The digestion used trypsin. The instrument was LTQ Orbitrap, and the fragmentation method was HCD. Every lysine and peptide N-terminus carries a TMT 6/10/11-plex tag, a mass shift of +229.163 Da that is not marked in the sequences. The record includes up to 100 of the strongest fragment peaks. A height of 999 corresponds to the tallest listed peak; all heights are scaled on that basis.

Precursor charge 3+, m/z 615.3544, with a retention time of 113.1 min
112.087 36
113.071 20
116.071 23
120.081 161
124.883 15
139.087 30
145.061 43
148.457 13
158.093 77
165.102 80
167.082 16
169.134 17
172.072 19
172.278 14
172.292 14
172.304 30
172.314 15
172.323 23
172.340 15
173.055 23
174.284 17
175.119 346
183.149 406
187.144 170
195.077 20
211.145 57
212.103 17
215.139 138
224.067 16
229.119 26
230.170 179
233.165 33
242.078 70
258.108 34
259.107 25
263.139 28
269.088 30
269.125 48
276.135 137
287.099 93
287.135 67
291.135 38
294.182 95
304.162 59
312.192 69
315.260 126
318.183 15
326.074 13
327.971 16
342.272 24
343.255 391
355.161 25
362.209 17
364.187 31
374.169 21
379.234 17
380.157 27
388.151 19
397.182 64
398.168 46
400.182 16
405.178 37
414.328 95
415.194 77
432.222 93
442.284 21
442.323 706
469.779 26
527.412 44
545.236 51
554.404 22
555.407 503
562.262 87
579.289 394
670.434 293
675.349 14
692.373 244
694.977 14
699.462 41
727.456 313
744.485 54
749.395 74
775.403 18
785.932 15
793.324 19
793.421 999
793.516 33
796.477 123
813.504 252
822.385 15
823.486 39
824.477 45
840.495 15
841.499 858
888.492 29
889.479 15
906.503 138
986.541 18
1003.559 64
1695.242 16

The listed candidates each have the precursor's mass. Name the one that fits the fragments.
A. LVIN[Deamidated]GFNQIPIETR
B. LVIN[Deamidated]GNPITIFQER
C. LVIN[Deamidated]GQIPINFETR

Which one? B, LVIN[Deamidated]GNPITIFQER. Ion matches (b and y): 6 for A, 14 for B and 6 for C.

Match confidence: high
Assignments: 112.09 = imm R-NH3; 120.08 = imm F; 145.06 = internal N[Deamidated]G-CO; 158.09 = y1-NH3; 172.07 = internal GN; 173.06 = internal N[Deamidated]G; 175.12 = y1; 183.15 = internal PI-CO; 187.14 = internal IT-CO; 211.15 = internal PI; 212.10 = internal NP; 215.14 = internal IT; 229.12 = internal IN[Deamidated]; 230.17 = cleaved tag; 258.11 = internal QE; 269.13 = internal GNP; 276.14 = internal FQ; 287.10 = internal N[Deamidated]GN; 287.14 = y2-NH3; 294.18 = internal PIT-H2O; 304.16 = y2; 312.19 = internal PIT; 315.26 = a1; 343.26 = b1; 362.21 = internal TIF; 400.18 = internal IN[Deamidated]GN; 405.18 = internal FQE; 414.33 = a2; 415.19 = y3-NH3; 432.22 = y3; 442.32 = b2; 527.41 = a3; 555.41 = b3; 562.26 = y4-NH3; 579.29 = y4; 670.43 = b4; 675.35 = y5-NH3; 692.37 = y5; 699.46 = a5; 727.46 = b5; 775.40 = y6-H2O; 793.42 = y6; 813.50 = a6; 823.49 = b6-H2O; 824.48 = b6-NH3; 841.50 = b6; 888.49 = y7-H2O; 889.48 = y7-NH3; 906.50 = y7; 986.54 = y8-NH3; 1003.56 = y8